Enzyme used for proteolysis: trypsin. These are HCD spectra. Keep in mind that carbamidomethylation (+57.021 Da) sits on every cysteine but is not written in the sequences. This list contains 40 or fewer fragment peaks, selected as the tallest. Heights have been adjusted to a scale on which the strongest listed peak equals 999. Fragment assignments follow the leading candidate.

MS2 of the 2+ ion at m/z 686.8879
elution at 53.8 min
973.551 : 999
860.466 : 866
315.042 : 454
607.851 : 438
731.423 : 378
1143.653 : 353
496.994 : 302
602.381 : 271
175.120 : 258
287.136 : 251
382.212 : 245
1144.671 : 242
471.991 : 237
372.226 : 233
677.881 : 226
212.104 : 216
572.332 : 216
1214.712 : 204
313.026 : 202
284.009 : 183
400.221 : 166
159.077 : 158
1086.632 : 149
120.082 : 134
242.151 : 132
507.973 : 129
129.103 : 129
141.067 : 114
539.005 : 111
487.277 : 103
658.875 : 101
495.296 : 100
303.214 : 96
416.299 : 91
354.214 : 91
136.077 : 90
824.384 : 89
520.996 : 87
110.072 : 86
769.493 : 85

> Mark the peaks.
y1 175.120
y2 303.214
y3 416.299
y4 602.381
y5 731.423
y6 860.466
y7 973.551
y7²⁺ 487.277
y8 1086.632
y9 1143.653
y9²⁺ 572.332
y10²⁺ 607.851
b2 159.077
b4 287.136
b5 400.221
b2-H2O 141.067
b3-H2O 212.104
b5-H2O 382.212
b6-H2O 495.296
a5 372.226
precursor-H2O²⁺ 677.881
int AGL 242.151

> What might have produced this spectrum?
  GTAGLLEQ[Deamidated]WLKR (prob. 0.99)

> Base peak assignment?
m/z 973.551 is labelled y7, which refers to the last 7 residues (LEQWLKR), charge 1+.

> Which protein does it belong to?
Abasic site processing protein HMCES (HMCES, Q96FZ2), residues 329 to 340.

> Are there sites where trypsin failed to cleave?
1 altogether: after K11.